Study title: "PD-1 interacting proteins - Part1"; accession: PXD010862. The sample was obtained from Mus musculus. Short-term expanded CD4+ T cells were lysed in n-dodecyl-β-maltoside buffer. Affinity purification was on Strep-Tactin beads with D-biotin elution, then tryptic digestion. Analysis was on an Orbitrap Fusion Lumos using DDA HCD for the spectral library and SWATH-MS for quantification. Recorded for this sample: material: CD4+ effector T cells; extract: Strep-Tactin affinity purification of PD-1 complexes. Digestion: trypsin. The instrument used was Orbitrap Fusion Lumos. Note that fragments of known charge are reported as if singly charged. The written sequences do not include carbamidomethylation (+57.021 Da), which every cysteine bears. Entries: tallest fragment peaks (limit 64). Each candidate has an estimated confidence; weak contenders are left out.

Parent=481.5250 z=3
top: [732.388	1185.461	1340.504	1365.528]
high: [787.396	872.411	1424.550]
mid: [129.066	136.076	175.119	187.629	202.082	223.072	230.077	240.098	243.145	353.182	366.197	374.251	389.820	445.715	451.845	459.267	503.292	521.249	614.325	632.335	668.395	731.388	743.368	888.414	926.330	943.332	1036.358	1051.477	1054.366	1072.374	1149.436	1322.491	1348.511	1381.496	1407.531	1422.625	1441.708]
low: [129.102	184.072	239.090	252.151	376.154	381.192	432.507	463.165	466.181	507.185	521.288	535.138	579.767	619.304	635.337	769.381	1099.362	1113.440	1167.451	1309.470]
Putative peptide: EQLEEEEEAKR with an iron(III) ion in place of three protons (+52.911 Da); the site is not settled, 0.90
Peak labels: 175.119 -> y1, 187.629 -> y3++, 240.098 -> b2-H2O, 243.145 -> y4-H2O++, 252.151 -> y4++, 353.182 -> b3-H2O, 374.251 -> y3, 381.192 -> y6++, 463.165 -> y7-H2O++, 503.292 -> y4, 614.325 -> y5-H2O, 632.335 -> y5, 743.368 -> y6-H2O, 943.332 -> y7, 1054.366 -> y8-H2O, 1072.374 -> y8, 1167.451 -> y9-H2O, 1185.461 -> y9